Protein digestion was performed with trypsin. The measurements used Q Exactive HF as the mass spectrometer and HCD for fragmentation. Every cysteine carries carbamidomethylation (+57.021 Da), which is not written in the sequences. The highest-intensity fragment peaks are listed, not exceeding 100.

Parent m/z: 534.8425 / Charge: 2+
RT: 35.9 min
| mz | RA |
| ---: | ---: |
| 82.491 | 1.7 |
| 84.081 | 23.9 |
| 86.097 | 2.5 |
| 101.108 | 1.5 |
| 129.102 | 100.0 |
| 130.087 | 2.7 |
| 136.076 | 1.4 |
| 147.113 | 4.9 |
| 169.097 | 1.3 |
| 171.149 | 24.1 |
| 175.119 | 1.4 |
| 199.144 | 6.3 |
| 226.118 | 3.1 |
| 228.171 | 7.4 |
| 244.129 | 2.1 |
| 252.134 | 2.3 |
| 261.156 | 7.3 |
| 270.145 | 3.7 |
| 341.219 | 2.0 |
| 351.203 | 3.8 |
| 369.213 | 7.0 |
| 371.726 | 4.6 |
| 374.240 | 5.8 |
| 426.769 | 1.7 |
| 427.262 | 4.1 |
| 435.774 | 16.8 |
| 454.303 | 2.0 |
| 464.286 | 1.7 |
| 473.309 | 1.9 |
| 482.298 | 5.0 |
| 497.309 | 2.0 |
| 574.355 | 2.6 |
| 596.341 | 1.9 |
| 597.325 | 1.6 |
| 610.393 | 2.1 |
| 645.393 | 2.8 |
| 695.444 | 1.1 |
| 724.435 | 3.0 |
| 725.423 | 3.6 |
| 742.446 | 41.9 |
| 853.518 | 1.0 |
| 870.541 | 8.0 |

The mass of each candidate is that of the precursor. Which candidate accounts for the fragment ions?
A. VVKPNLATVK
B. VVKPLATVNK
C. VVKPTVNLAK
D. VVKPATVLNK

Chosen: D (VVKPATVLNK). Count of matched b and y ions: 7 for A, 8 for B, 7 for C and 12 for D.

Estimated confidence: 99%
Peaks accounted for: 147.113 -> y1, 261.156 -> y2, 374.240 -> y3, 473.309 -> y4, 574.355 -> y5, 645.393 -> y6, 742.446 -> y7, 371.726 -> y7++, 870.541 -> y8, 435.774 -> y8++, 199.144 -> b2, 695.444 -> b7, 129.102 -> y1-H2O, 130.087 -> y1-NH3, 244.129 -> y2-NH3, 724.435 -> y7-H2O, 725.423 -> y7-NH3, 853.518 -> y8-NH3, 426.769 -> y8-H2O++, 427.262 -> y8-NH3++, 171.149 -> a2, 169.097 -> internal PA, 228.171 -> internal VK, 252.134 -> internal PAT-H2O, 270.145 -> internal PAT, 369.213 -> internal PATV, 482.298 -> internal PATVL, 596.341 -> internal PATVLN, 84.081 -> immonium K-NH3, 86.097 -> immonium L/I, 101.108 -> immonium K